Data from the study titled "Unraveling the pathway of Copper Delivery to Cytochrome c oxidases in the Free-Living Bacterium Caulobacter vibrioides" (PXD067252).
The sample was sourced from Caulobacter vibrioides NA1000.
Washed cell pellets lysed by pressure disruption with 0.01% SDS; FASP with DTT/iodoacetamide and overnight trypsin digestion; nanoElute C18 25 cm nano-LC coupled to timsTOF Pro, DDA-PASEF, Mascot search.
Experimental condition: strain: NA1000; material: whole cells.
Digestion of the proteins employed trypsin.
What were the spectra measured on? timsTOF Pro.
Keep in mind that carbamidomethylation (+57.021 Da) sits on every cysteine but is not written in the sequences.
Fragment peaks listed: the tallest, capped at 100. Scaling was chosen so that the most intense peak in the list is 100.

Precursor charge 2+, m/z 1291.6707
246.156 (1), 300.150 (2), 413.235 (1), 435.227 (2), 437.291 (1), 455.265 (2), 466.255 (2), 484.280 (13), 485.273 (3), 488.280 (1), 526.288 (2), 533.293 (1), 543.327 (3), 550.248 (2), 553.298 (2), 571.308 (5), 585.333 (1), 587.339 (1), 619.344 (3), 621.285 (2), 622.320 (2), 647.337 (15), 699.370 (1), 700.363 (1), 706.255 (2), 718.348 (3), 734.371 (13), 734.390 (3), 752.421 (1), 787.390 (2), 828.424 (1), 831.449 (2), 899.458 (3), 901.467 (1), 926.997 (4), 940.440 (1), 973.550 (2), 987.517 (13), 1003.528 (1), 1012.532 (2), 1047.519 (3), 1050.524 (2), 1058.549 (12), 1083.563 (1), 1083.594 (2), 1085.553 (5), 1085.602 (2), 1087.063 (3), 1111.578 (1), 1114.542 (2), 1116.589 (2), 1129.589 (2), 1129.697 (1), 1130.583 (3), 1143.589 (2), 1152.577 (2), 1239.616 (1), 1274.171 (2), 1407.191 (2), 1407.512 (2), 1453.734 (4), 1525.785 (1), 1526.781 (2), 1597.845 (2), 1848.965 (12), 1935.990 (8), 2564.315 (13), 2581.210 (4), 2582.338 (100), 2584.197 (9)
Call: DLALAYSPGVAAPCIAIAENPELAR, probability 0.50 / DLALAYSPGVAAPCLAIAENPELAR, probability 0.50
Leucine and isoleucine cannot be told apart here.
Measured neutral mass: 2581.327 Da
Identified fragments, taking the likeliest candidate: 246.156 -> y2 | 488.280 -> y4 | 585.333 -> y5 | 699.370 -> y6 | 828.424 -> y7 | 899.458 -> y8 | 1012.532 -> y9 | 1083.594 -> y10 | 1453.734 -> y13 | 1848.965 -> y18 | 1935.990 -> y19 | 1085.553 -> y21²⁺ | 300.150 -> b3 | 413.235 -> b4 | 484.280 -> b5 | 647.337 -> b6 | 734.371 -> b7 | 987.517 -> b10 | 1058.549 -> b11 | 1129.589 -> b12 | 1111.578 -> b12-H2O | 619.344 -> a6 | 2582.338 -> prec | 1130.583 -> b12+i